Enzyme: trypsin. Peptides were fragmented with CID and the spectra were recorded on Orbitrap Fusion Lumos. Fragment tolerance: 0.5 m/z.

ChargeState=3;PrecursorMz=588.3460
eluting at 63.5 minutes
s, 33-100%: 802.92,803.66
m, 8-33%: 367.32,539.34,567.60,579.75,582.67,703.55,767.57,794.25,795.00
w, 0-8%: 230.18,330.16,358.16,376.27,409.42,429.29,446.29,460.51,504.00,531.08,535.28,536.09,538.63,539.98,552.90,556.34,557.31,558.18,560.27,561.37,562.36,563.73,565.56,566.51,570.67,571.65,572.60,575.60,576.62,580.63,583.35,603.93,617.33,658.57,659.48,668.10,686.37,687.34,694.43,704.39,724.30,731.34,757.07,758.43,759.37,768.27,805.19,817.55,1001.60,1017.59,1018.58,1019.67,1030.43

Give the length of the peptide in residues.
10 residues long.

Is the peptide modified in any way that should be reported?
Yes, as follows: a TMT 6/10/11-plex tag on the N-terminus, a TMT 6/10/11-plex tag on K9 and a TMT 6/10/11-plex tag on K10.

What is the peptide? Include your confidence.
[TMT6plex]-QAQEASGEK[TMT6plex]K[TMT6plex]
Match confidence: 99%

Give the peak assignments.
367.32 [y2^2+]; 376.27 [y1]; 429.29 [b2]; 504.00 [y5^2+]; 539.34 [y6^2+ or b3-H2O]; 557.31 [b3]; 558.18 [b3 13C]; 582.67 [precursor-H2O^3+]; 603.93 [y7^2+]; 668.10 [y8^2+]; 686.37 [b4]; 687.34 [b4 13C]; 703.55 [y9^2+]; 1030.43 [b8]